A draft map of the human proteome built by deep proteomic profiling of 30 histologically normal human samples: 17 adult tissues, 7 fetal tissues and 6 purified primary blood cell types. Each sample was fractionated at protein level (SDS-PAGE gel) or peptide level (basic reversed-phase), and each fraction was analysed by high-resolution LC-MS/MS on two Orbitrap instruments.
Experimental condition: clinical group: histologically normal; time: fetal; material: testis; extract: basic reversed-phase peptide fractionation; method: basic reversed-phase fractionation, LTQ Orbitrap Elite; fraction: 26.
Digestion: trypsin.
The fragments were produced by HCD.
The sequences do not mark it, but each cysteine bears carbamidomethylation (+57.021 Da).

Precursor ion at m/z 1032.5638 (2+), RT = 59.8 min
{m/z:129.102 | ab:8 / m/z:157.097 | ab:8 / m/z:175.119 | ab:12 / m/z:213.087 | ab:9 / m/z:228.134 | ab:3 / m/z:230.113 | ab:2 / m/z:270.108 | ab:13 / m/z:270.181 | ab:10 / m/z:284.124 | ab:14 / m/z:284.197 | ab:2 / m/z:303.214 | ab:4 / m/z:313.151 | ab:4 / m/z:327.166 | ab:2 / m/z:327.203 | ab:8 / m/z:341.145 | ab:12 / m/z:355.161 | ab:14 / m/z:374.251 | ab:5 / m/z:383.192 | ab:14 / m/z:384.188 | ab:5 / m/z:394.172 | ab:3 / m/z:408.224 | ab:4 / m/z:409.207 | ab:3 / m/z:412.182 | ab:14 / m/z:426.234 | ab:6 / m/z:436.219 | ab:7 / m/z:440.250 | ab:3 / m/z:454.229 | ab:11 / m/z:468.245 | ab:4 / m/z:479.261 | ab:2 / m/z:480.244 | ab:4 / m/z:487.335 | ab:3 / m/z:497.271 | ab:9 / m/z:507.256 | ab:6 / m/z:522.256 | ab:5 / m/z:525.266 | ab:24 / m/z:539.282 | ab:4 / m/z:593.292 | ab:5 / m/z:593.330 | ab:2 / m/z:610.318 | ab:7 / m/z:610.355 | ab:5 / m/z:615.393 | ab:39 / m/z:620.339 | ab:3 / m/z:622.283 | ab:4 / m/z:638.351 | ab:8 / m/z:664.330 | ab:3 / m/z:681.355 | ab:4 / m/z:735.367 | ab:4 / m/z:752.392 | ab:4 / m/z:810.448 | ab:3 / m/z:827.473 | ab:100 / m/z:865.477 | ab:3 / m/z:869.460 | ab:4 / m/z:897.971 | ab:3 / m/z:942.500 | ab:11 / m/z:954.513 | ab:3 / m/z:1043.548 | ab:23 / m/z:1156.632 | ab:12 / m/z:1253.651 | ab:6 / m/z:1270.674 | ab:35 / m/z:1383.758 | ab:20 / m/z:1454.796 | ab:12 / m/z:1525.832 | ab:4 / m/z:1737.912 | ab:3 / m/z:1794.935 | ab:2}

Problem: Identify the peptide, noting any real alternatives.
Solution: [Carbamyl]-LLGPDAAINLTDPDGALAKR - 99%

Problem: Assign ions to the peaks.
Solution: y8 = 827.47 | y6 = 615.39 | y12 = 1270.67 | int(PDGALA) = 525.27 | y10 = 1043.55 | y13 = 1383.76 | int(LGPD) = 383.19 | int(PDA) = 284.12 | int(PDAA) = 355.16 | int(GPD) = 270.11 | y14 = 1454.80 | y11 = 1156.63 | y1 = 175.12 | int(GPDA) = 341.15 | y9 = 942.50 | int(PDGAL) = 454.23 | b2 = 270.18 | int(PD) = 213.09 | a1 = 129.10 | b3 = 327.20 | b1 = 157.10 | b6 = 610.32 | y12-NH3 = 1253.65 | y3 = 374.25 | b5 = 539.28 | y17++ = 869.46 | int(PDAAI) = 468.25 | b7 = 681.36 | y15 = 1525.83 | y2 = 303.21 | y18++ = 897.97 | y8-NH3 = 810.45 | y4 = 487.34 | y19++ = 954.51 | int(IN) = 228.13 | y17 = 1737.91 | y18 = 1794.94

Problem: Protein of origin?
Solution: Dynactin subunit 2 (DCTN2, Q13561), residues 157 to 176.

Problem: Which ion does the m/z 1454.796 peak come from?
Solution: The ion at m/z 1454.796 is y14, corresponding to the last 14 residues (AINLTDPDGALAKR), charge 1+.

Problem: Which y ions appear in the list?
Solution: y1, y2, y3, y4, y6, y8, y9, y10, y11, y12, y13, y14, y15, y17, y18 and y19.

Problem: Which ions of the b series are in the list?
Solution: b1, b2, b3, b5, b6 and b7.